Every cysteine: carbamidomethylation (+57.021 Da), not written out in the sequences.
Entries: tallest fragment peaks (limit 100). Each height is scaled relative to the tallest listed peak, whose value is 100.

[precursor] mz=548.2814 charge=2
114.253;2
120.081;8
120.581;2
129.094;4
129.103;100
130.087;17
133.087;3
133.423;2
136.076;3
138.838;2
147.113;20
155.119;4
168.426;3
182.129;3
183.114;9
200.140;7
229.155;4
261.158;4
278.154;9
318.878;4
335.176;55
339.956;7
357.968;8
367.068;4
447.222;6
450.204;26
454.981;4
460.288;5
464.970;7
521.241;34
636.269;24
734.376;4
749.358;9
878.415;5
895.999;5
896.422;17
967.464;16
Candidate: KAFIDAN(+0.98)GMK
Certainty: very high
Modifications: deamidation on N7; Chemical formula: C48H78N12O15S; Precursor mass error: +4.8 ppm; Intensity explained: 83%; Protein: Cytosolic carboxypeptidase 1 (AGTPBP1, Q9UPW5); Protein positions: 287-296; Species: Homo sapiens; Observed mass: 1094.548 Da; Stretches of unproven order: none
Marked peaks: 120.081 (immonium F), 129.103 (y1-H2O+), 130.087 (y1-NH3+), 147.113 (y1+), 182.129 (b2-H2O+), 183.114 (b2-NH3+), 200.140 (b2+), 261.158 (internal FI), 278.154 (y2+), 335.176 (y3+), 447.222 (internal AFID), 450.204 (y4+), 521.241 (y5+), 636.269 (y6+), 749.358 (y7+), 878.415 (y8-H2O+), 896.422 (y8+), 967.464 (y9+)

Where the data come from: The sample comes from Homo sapiens. Protease: trypsin. The spectra were recorded with HCD fragmentation.